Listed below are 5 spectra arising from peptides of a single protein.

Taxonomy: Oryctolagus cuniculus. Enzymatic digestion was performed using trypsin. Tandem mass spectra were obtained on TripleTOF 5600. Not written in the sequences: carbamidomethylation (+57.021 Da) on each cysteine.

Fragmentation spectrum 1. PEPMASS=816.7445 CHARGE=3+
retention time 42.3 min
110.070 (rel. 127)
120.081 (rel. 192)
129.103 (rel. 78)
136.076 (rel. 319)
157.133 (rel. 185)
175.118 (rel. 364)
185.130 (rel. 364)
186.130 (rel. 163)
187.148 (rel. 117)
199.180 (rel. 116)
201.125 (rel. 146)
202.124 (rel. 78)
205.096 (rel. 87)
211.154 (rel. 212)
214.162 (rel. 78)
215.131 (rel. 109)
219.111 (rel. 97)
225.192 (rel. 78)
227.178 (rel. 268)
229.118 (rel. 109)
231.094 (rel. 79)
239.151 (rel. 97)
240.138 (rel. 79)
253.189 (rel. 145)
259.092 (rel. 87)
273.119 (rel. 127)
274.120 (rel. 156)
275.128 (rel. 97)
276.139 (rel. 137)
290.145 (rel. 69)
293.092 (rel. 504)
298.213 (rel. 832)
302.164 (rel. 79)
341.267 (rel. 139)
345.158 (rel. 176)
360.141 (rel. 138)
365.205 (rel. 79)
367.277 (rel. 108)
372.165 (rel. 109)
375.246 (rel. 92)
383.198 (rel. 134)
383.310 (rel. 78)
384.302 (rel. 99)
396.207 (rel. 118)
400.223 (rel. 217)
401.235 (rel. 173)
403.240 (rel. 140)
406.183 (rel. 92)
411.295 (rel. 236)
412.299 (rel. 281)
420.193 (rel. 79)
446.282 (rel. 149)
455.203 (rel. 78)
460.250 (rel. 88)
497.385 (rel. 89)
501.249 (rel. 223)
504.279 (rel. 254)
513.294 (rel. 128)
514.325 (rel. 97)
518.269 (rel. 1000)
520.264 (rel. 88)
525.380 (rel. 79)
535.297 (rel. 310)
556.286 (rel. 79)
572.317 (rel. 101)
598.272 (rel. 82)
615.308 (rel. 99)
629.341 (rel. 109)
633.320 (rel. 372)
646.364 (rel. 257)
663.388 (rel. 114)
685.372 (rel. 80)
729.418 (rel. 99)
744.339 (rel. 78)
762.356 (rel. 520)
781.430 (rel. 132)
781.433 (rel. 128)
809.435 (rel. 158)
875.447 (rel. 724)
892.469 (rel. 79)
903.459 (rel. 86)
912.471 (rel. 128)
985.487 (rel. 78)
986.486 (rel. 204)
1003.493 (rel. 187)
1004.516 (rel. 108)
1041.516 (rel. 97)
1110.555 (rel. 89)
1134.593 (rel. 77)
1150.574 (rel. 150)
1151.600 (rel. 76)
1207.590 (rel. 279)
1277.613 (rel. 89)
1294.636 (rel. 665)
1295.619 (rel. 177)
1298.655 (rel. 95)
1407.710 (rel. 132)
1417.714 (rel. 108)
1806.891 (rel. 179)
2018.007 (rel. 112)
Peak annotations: {"y1 +R": 175.118, "y2 +D": 290.145, "y4 +TI": 504.279, "y5 +E": 633.320, "y6 +E": 762.356, "y7 +I": 875.447, "y8 +Q": 1003.493, "y9 +F": 1150.574, "y10 +G": 1207.590, "y11 +S": 1294.636, "y12 +I": 1407.710, "b3 +RVF": 403.240, "b3 2+": 202.124, "b4 +D": 518.269, "b5 +K": 646.364, "b6 +Y": 809.435, "b8 +MT": 1041.516, "b11 +ISG": 1298.655, "y2-NH3": 273.119, "y5-H2O": 615.308, "y6-H2O": 744.339, "y8-H2O": 985.487, "y8-NH3": 986.486, "y11-NH3": 1277.613, "b2-NH3": 239.151, "b4-NH3": 501.249, "b5-NH3": 629.341, "b6-H2O 2+": 396.207, "a3": 375.246, "a6": 781.433, "int GF": 205.096, "int ID": 229.118, "int EE": 259.092, "int EET": 360.141, "Imm-F": 120.081, "Imm-Y": 136.076}
Suggested sequence: RVFDKYMTISGFQIEETIDR (confidence 99%)

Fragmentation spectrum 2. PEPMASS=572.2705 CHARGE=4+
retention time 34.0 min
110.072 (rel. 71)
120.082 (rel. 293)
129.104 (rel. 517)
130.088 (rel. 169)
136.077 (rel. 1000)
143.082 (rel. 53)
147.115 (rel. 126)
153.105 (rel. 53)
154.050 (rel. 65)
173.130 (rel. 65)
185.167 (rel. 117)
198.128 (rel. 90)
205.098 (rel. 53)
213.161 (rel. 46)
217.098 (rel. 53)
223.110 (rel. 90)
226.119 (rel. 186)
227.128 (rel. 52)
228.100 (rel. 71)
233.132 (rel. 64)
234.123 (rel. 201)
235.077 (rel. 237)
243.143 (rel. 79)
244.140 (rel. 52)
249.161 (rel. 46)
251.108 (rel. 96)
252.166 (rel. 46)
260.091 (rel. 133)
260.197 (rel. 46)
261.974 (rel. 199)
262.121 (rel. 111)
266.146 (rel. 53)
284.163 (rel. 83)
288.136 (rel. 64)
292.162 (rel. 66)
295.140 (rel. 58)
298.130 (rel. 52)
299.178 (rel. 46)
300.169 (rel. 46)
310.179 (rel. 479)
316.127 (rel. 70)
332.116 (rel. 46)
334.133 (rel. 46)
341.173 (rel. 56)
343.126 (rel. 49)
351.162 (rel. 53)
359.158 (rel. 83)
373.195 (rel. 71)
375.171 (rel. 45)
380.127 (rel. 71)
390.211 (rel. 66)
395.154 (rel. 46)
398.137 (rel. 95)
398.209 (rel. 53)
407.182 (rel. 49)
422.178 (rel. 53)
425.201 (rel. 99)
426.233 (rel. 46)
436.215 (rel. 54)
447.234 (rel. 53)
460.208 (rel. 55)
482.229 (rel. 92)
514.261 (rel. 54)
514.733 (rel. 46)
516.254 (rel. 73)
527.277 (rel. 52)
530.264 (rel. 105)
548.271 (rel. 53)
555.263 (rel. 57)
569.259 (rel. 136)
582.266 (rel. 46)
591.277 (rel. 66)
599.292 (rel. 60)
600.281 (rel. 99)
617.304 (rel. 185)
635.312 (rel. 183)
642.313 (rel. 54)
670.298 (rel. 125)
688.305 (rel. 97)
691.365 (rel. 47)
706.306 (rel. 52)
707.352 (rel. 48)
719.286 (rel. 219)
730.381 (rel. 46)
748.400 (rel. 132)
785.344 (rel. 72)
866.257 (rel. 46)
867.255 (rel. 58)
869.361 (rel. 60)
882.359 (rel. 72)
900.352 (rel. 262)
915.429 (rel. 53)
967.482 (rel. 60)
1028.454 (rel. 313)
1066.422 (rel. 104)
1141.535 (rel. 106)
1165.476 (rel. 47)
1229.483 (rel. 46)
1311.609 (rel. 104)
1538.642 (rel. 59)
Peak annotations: {"y1 +K": 147.115, "y2 +Y": 310.179, "y3 +D": 425.201, "y4 +G": 482.229, "y5 +S": 569.259, "y6 +T": 670.298, "y7 +D": 785.344, "y8 +D": 900.352, "y9 +K": 1028.454, "y9 2+": 514.733, "y10 +I": 1141.535, "y12 2+ +SM(+15.99)": 688.305, "y13 +Y": 1538.642, "b2 +KN": 243.143, "b3 +F": 390.211, "b4 +G": 447.234, "b6 +TS": 635.312, "b7 +L": 748.400, "y1-NH3": 130.088, "y8-H2O": 882.359, "y12-CH4SO": 1311.609, "b2-NH3": 226.119, "b5-H2O": 530.264, "b6-H2O": 617.304, "b7-H2O": 730.381, "int FG": 205.098, "int KDD": 359.158, "int YSM(+15.99)-H2O": 380.127, "int YSM(+15.99)": 398.137, "Imm-F": 120.082, "Imm-Y": 136.077}
Suggested sequence: KNFGTSLYSM(+15.99)IKDDTSGDYK (confidence 99%)

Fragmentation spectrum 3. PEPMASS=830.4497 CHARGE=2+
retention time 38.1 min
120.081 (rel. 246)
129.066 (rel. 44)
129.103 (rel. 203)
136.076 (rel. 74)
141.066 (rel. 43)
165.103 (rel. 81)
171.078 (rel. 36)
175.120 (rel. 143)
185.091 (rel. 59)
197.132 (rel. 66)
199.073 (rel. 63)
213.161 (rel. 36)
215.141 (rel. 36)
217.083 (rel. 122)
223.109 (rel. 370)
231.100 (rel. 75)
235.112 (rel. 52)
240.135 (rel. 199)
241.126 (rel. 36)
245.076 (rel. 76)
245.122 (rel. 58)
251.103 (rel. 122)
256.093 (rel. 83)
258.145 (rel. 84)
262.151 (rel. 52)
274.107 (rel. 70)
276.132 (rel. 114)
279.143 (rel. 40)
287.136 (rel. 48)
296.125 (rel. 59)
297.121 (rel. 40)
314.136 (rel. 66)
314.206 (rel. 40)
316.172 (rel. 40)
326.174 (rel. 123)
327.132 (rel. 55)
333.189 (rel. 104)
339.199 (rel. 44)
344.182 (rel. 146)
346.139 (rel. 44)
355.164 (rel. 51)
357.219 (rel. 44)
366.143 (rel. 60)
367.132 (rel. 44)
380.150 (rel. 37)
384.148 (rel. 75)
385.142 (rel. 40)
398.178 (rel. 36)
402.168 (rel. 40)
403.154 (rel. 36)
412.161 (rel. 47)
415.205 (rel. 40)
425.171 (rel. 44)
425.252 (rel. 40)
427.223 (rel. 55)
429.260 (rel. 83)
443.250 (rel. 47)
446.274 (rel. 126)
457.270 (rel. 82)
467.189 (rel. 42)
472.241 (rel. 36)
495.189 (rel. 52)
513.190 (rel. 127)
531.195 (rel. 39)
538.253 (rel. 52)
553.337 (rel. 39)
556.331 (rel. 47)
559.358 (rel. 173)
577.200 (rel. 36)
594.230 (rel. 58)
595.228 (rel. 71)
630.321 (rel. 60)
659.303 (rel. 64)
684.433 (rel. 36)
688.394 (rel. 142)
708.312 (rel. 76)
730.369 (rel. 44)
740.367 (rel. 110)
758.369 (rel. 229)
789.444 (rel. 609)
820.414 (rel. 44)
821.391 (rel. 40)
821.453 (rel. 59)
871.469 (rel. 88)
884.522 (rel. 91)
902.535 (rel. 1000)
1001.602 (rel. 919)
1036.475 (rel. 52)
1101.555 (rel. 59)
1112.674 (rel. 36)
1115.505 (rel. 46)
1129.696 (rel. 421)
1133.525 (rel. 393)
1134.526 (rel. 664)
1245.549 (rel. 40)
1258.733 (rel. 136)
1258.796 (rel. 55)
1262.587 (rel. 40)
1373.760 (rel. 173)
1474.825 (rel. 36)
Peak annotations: {"y1 +R": 175.120, "y2 +S": 262.151, "y3 +A": 333.189, "y4 +I": 446.274, "y5 +I": 559.358, "y6 +E": 688.394, "y7 +T": 789.444, "y8 +L": 902.535, "y9 +V": 1001.602, "y10 +K": 1129.696, "y11 +E": 1258.733, "y12 +D": 1373.760, "y13 +T": 1474.825, "b2 +GA": 129.066, "b4 +GT": 287.136, "b5 +D": 402.168, "b7 +EK": 659.303, "b8 +V": 758.369, "b11 +LTE": 1101.555, "y2-NH3": 245.122, "y8-H2O": 884.522, "y8-NH3 2+": 443.250, "y10-NH3": 1112.674, "b5-H2O": 384.148, "b6-H2O": 513.190, "b8-H2O": 740.367, "b9-H2O 2+": 427.223, "p-H2O 2+": 821.453, "int TD-H2O": 199.073, "int VL": 213.161, "int LT": 215.141, "int TD": 217.083, "int TE": 231.100, "int EK-H2O": 240.135, "int DE": 245.076, "int EK": 258.145, "int VLT": 314.206, "int LTE-H2O": 326.174, "int LTE": 344.182, "int LTEI": 457.270, "int DEKV": 472.241}
Suggested sequence: GAGTDEKVLTEIIASR (confidence 99%)

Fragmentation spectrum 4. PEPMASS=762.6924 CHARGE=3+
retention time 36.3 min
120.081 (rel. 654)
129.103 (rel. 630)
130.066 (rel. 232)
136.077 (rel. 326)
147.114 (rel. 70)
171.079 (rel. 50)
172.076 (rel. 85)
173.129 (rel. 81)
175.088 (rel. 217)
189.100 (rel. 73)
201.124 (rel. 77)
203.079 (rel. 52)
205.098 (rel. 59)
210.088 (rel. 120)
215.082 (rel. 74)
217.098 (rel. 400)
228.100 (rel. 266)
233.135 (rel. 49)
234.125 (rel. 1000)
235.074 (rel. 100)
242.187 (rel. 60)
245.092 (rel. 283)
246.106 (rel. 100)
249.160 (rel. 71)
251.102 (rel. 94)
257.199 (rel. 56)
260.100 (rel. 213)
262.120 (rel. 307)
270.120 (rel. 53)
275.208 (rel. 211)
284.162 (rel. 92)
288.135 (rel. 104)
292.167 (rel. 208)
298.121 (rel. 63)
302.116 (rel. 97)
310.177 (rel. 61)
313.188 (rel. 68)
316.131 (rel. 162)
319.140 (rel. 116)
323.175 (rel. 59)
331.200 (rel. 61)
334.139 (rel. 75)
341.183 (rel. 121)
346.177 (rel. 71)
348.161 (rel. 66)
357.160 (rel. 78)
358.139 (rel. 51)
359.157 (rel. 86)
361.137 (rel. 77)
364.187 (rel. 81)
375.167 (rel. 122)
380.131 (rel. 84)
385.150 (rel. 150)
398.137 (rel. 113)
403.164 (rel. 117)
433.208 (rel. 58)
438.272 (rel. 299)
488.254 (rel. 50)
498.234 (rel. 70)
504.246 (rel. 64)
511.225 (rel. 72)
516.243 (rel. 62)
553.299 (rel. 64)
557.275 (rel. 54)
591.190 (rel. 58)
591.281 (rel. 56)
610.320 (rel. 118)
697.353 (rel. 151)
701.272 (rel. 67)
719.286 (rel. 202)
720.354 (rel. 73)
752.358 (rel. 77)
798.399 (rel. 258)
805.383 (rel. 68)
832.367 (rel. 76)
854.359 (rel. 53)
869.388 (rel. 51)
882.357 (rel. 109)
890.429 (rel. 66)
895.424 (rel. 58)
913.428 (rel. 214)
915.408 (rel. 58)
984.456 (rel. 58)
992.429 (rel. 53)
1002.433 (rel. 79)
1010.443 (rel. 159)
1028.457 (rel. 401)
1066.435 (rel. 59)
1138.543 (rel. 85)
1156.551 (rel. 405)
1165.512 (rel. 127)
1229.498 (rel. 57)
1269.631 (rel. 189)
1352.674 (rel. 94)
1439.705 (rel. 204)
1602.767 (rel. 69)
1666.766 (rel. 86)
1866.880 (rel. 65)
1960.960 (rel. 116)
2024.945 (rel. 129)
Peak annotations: {"y1 +K": 147.114, "y2 +K": 275.208, "y3 +Y": 438.272, "y4 +D": 553.299, "y5 +G": 610.320, "y6 +S": 697.353, "y7 +T": 798.399, "y8 +D": 913.428, "y9 +D": 1028.457, "y10 +K": 1156.551, "y11 +I": 1269.631, "y13 2+ +SM(+15.99)": 752.358, "y14 +Y": 1666.766, "y15 2+ +L": 890.429, "y16 +S": 1866.880, "y18 +GT": 2024.945, "b2 +NF": 262.120, "b3 +G": 319.140, "y1-H2O": 129.103, "y2-H2O": 257.199, "y8-H2O": 895.424, "y9-H2O": 1010.443, "y10-H2O": 1138.543, "y12-CH4SO": 1352.674, "y13-CH4SO": 1439.705, "y13-CH4SO 2+": 720.354, "y14-CH4SO": 1602.767, "y18-CH4SO": 1960.960, "b2-NH3": 245.092, "b3-NH3": 302.116, "b4-NH3": 403.164, "a2": 234.125, "int SL-CO": 173.129, "int SL": 201.124, "int FG": 205.098, "int SM(+15.99)": 235.074, "int IK": 242.187, "int YS": 251.102, "int YK": 292.167, "int SLY-H2O": 346.177, "int SM(+15.99)I": 348.161, "int KDD": 359.157, "int DTSG": 361.137, "int SLY": 364.187, "int YSM(+15.99)-H2O": 380.131, "int YSM(+15.99)": 398.137, "int M(+15.99)IKD": 504.246, "int LYSM(+15.99)": 511.225, "Imm-F": 120.081, "Imm-Y": 136.077}
Suggested sequence: NFGTSLYSM(+15.99)IKDDTSGDYKK (confidence 99%)

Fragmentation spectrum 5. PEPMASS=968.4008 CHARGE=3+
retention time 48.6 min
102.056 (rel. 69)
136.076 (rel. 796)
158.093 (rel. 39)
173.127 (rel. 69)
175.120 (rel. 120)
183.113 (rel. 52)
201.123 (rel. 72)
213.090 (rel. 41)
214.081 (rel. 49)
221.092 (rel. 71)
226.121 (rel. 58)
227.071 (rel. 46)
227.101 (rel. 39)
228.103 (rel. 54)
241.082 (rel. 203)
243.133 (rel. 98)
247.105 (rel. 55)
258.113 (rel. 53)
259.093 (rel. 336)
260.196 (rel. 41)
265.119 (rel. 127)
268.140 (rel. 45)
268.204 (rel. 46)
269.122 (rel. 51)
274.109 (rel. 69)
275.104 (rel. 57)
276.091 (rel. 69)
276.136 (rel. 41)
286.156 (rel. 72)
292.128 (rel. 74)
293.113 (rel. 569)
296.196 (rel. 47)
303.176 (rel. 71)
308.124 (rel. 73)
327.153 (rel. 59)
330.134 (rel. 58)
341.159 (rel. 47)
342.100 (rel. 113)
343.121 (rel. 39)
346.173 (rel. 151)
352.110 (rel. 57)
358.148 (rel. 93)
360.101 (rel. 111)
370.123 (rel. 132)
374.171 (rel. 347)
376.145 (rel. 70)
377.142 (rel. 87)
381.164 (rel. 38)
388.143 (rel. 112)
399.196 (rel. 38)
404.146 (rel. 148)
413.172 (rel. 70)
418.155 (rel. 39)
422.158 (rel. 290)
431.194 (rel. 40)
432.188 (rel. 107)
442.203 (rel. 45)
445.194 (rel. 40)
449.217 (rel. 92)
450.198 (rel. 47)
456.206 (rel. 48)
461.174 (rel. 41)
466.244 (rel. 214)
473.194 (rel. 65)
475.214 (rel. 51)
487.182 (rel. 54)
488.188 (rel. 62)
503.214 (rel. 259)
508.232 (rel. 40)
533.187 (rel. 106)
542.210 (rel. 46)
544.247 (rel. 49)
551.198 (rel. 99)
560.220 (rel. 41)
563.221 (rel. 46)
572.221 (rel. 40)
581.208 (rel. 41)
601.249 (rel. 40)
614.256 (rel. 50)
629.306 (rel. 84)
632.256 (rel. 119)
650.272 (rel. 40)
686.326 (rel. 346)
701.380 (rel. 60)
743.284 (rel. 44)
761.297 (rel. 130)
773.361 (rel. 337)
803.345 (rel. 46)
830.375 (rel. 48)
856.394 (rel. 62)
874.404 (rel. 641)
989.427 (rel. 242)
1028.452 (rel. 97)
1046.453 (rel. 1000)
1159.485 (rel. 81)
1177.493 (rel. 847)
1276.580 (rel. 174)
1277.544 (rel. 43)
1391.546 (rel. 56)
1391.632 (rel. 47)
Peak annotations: {"y1 +R": 175.120, "y2 +Q": 303.176, "y3 +Y": 466.244, "y4 +Y": 629.306, "y5 +G": 686.326, "y6 +S": 773.361, "y7 +T": 874.404, "y8 +D": 989.427, "y9 +G": 1046.453, "y10 +M": 1177.493, "b3 +(-17.03)-QVY": 374.171, "b4 +E": 503.214, "b5 +E": 632.256, "b6 +E": 761.297, "y1-NH3": 158.093, "y3-NH3": 449.217, "y7-H2O": 856.394, "y9-H2O": 1028.452, "y10-H2O": 1159.485, "b6-H2O": 743.284, "a2": 183.113, "a3": 346.173, "int SL-CO": 173.127, "int SL": 201.123, "int YG": 221.092, "int EE-H2O": 241.082, "int LE": 243.133, "int EE": 259.093, "int YE-CO": 265.119, "int YE-H2O": 275.104, "int YQ": 292.128, "int YE": 293.113, "int YGS": 308.124, "int EDD": 360.101, "int YEE-H2O": 404.146, "int YEE": 422.158, "int SLED": 445.194, "int YEEE": 551.198, "Imm-E": 102.056, "Imm-Y": 136.076}
Suggested sequence: (-17.03)-QVYEEEYGSSLEDDVMGDTSGYYQR (confidence 99%)

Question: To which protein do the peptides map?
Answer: Annexin (ANXA5, G1TED6).

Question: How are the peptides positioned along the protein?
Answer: GAGTDEKVLTEIIASR (102-117), QVYEEEYGSSLEDDVMGDTSGYYQR (127-151), RVFDKYMTISGFQIEETIDR (208-227), KNFGTSLYSMIKDDTSGDYK (290-309), NFGTSLYSMIKDDTSGDYKK (291-310).

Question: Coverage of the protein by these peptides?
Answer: 26%, that is 82 of 321 residues.